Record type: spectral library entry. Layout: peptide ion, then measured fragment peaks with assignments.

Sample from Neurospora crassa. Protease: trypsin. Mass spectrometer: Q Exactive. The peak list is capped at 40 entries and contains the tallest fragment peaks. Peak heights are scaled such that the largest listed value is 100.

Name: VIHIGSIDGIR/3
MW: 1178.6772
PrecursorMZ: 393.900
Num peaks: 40
103.055 4
104.053 7
110.072 53 Imm-H
116.017 12
120.081 100
129.103 53
130.066 9
130.087 21
133.043 9
136.076 12
143.118 9
147.113 20
157.134 8
158.093 9 y1-NH3
159.077 13
159.092 21
166.061 8
175.120 35 y1
185.166 26 a2
187.145 9
191.118 4
201.124 7
203.118 9
213.160 8 b2
223.155 9
226.118 9
248.160 14
251.123 6
251.151 22
284.171 8
333.192 8
345.225 52 y3
350.220 21 b3
373.192 8
377.194 4
460.251 31 y4
481.233 8
575.374 11
589.345 8 b6-H2O
607.359 7 b6
Est. probability: 99%

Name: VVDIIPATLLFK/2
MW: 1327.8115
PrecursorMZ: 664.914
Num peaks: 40
101.072 8
110.072 19
120.081 42 Imm-F
129.103 29 y1-H2O
130.087 8 y1-NH3
136.076 21
147.113 14 y1
159.092 17
159.113 13
169.098 14 internal PA
171.150 82 a2
175.120 24
184.074 69
185.165 9
197.130 9 internal TL-H2O
199.145 42 b2
199.181 7
201.124 30 internal DI-CO
211.145 8 internal IP
215.139 10 internal TL
229.118 15 internal DI
252.134 24 internal PAT-H2O
270.146 28 internal PAT
294.183 13 y2
314.172 100 b3
328.187 15 internal VDI
342.202 9 internal DII
355.235 13
365.219 20
383.230 35 internal IPAT
399.261 23 a4
407.268 14 y3
427.255 19 b4
468.320 15
478.307 10
496.314 26 internal PATLL
643.383 9 internal PATLLF
789.488 66 y7
902.589 11 y8
1130.690 9 y10
Est. probability: 99%

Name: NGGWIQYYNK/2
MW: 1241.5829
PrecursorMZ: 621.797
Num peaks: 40
110.072 38
120.081 18
127.051 14
129.103 67 y1-H2O
130.066 10
130.087 14 y1-NH3
136.076 87 Imm-Y
144.077 18 a2
147.113 24 y1
155.046 13 b2-NH3
159.092 100 Imm-W
169.134 12
172.072 65 b2
175.120 23
187.087 18
200.140 13
212.067 20 b3-NH3
212.103 13
226.119 23
229.094 41 b3
242.150 28 internal IQ
244.110 15 internal GW
244.128 14 y2-NH3
261.156 54 y2
272.177 11
278.114 9 internal YN
299.142 12
301.131 14 internal GGW
311.113 11
370.152 17
387.178 10 a4
398.148 9 b4-NH3
405.216 11 internal IQY
415.174 11 b4
424.221 32 y3
587.286 33 y4
697.332 12
698.318 25 y5-NH3
715.338 18 y5
828.426 20 y6
Est. probability: 99%